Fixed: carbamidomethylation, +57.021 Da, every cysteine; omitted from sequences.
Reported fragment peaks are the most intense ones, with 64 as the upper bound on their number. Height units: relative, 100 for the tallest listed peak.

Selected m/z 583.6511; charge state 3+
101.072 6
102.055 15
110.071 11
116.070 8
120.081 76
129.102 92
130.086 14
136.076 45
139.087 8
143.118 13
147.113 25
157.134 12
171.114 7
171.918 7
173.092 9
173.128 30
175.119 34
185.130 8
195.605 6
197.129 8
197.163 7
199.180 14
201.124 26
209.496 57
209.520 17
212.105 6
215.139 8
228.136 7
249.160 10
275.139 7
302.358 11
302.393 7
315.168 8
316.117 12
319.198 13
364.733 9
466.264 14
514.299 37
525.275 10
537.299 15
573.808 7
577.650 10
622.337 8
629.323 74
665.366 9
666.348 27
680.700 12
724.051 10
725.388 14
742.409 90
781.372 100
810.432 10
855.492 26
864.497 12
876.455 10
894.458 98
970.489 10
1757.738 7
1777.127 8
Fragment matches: 102.055 E immonium, 120.081 F immonium, 129.102 y1-H2O, 130.086 y1-NH3, 147.113 y1, 173.092 internal TA, 201.124 a2, 228.136 internal NI, 315.168 b6(2+), 319.198 y3, 466.264 y4, 537.299 y5, 577.650 p-H2O(3+), 629.323 b6, 666.348 y6, 725.388 b7-NH3, 742.409 b7, 781.372 y7, 855.492 b8, 876.455 y8-H2O, 894.458 y8
Suggested sequence: DIKSANILLDEAFTAK
Posterior probability: 99%
Mass error: -2.4 ppm
Backbone bonds with an ion: 9 of 15
Protein match: Interleukin-1 receptor-associated kinase 4 (IRAK4, Q9NWZ3)
Residues: 311-326
Species: Homo sapiens
Neutral mass: 1747.931 Da
Order taken from the database: D1-N6, T14-A15

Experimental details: The material is from Homo sapiens. The sample: material: cultured breast cancer cells; fraction: 01. Proteins were cut into peptides with trypsin. The data were collected using HCD fragmentation.